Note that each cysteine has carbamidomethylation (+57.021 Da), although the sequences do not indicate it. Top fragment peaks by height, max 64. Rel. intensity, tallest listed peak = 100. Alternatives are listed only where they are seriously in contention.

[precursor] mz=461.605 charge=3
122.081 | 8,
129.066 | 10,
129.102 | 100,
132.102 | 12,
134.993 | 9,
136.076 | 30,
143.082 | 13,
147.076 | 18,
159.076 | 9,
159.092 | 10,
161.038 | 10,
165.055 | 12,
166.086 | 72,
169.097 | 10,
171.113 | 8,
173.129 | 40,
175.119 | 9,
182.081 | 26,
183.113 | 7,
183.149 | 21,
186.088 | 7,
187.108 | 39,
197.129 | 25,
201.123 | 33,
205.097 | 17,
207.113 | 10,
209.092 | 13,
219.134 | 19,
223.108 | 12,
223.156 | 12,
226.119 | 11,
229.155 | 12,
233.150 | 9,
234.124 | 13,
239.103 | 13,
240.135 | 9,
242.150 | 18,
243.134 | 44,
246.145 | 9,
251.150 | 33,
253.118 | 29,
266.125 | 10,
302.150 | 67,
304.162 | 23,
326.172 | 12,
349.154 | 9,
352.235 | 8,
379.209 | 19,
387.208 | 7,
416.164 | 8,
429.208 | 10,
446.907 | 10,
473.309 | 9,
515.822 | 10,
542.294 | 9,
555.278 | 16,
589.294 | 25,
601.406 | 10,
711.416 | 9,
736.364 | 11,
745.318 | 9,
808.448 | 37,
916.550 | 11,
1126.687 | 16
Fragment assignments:
147.076	y1
246.145	y2
473.309	y4
601.406	y5
916.550	y8
1126.687	y10
129.066	b2
Plausible peptides:
- AGQPLDTVKVKVQ (90%)
Monoisotopic mass: 1381.7929 Da; Intensity explained: 7%; Bond coverage: 7 of 12; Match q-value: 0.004; Neutral mass: 1381.793 Da; Peptide ends: one end was not made by the enzyme

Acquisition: Organism(s): Caenorhabditis elegans. Sample conditions: strain: syp-4::ha(ie29); gfp::cosa-1(meIs8); genotype: HA-tagged SYP-4, GFP-tagged COSA-1; material: meiotic nuclei from germline; time: young adult (48 hours after L1); medium: peptone-enriched nematode growth medium with E. coli OP50; treatment: bait: anti-HA antibody (SYP-4::HA); extract: anti-HA immunoprecipitation, in-gel digestion. For digestion, chymotrypsin was used.